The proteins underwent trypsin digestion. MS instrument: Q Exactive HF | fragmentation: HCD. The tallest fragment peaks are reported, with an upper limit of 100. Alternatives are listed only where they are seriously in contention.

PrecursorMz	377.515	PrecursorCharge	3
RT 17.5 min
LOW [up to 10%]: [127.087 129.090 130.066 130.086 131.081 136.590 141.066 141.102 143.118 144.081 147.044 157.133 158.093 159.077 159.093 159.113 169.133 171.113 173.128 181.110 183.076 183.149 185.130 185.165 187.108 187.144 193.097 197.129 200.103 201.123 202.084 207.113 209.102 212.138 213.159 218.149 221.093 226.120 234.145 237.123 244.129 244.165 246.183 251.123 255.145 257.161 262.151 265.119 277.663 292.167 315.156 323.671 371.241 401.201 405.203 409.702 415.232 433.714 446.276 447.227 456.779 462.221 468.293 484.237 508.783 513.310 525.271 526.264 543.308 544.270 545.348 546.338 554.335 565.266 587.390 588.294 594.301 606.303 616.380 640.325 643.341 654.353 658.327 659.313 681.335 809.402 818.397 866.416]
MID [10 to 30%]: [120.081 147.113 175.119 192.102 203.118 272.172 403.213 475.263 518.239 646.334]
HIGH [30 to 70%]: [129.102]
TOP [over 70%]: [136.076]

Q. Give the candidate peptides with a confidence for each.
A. YTGYKDMPR
Confidence in the match: very high
Also possible: none in contention

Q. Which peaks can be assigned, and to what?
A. internal TG-CO at 131.081, Imm-Y at 136.076, y2(2+) at 136.590, internal TG-H2O at 141.066, y1-NH3 at 158.093, internal TG at 159.077, y1 at 175.119, internal GY-CO at 193.097, internal GY at 221.093, a2 at 237.123, internal KD at 244.129, y2-NH3 at 255.145, b2 at 265.119, y2 at 272.172, internal YK at 292.167, y5-NH3(2+) at 315.156, y5(2+) at 323.671, y3 at 403.213, y6(2+) at 405.203, y7(2+) at 433.714, y8(2+) at 484.237, y4 at 518.239, y5 at 646.334, y6 at 809.402, y7 at 866.416

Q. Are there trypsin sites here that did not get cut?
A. 1, located after K5.